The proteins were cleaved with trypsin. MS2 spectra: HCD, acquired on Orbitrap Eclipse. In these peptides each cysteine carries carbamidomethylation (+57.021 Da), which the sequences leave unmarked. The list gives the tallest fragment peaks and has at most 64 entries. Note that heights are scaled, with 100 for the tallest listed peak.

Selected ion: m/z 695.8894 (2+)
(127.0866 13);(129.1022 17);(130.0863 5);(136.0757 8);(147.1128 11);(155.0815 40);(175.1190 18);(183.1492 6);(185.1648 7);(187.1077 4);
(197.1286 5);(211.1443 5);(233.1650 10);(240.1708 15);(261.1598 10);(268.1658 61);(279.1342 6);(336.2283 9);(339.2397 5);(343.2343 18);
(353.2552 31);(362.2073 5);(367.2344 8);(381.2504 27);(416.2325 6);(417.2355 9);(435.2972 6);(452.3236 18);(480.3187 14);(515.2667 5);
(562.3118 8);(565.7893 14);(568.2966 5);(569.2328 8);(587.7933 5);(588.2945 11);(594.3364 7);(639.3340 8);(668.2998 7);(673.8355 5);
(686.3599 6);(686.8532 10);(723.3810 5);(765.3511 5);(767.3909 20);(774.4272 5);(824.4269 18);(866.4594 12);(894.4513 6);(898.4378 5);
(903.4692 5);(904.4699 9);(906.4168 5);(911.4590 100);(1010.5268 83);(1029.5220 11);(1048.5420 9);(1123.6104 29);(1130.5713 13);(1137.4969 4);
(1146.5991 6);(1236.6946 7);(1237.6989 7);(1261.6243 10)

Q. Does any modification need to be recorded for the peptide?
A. No modification to report.

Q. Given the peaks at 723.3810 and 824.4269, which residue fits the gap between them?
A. The two peaks differ by 101.0459; this matches threonine (T), residue mass 101.0477.

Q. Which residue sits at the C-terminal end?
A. K (lysine).

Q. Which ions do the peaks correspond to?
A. y8 = 911.4590 | y9 = 1010.5268 | b3 = 268.1658 | b2 = 155.0815 | a4 = 353.2552 | y10 = 1123.6104 | b4 = 381.2504 | y3 = 343.2343 | a5 = 452.3236 | y7 = 824.4269 | y1-H2O = 129.1022 | a3 = 240.1708 | b5 = 480.3187 | a2 = 127.0866 | y1 = 147.1128 | b10 = 1048.5420 | y10 2+ = 562.3118 | y5 = 594.3364 | y11 isotope = 1237.6989 | y11 = 1236.6946 | b9-NH3 = 894.4513 | int PL-CO = 183.1492 | int PL = 211.1443 | y1-NH3 = 130.0863 | int PV = 197.1286 | y6 = 723.3810 | int VS = 187.1077

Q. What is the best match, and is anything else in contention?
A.
  GPLLVSTENHPVK - 99%